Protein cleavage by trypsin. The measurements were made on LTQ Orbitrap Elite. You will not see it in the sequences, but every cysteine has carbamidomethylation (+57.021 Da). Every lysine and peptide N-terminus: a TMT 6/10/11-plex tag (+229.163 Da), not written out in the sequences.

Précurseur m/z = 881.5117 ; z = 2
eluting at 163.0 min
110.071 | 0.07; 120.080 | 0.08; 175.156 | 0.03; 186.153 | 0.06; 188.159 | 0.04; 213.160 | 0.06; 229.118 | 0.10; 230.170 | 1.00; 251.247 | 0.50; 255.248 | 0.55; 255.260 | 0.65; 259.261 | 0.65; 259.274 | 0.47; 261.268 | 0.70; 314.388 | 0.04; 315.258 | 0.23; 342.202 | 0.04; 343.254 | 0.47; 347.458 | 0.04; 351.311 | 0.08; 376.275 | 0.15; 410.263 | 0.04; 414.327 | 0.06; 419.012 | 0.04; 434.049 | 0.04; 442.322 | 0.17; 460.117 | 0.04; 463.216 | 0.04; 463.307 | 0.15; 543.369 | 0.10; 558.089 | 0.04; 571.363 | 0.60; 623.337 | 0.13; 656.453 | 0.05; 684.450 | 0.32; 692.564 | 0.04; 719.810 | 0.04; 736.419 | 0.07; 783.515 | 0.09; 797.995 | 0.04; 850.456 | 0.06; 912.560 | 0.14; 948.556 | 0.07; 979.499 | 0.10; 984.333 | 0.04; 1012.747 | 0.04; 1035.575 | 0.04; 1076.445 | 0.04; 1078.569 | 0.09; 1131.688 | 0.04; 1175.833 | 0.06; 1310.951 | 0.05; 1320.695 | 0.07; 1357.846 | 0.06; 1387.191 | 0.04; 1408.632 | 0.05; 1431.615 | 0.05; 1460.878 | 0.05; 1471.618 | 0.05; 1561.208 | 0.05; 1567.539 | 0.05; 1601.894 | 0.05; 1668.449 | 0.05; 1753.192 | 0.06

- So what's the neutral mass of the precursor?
  From (m/z − 1.00728) × 2 we get 1761.009 Da.

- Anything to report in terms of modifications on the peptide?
  No modification to report.

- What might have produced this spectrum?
  LVEIVENLCSK
P(correct): 99%
Runners-up: none

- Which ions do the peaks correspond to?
  230.17 tag ion; 315.26 a1; 342.20 internal VEI; 343.25 b1; 376.28 y1; 414.33 a2; 442.32 b2; 463.31 y2; 543.37 a3; 571.36 b3; 623.34 y3; 656.45 a4; 684.45 b4; 736.42 y4; 783.52 b5; 850.46 y5; 912.56 b6; 979.50 y6; 1078.57 y7; 1320.70 y9

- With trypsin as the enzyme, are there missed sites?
  No, none.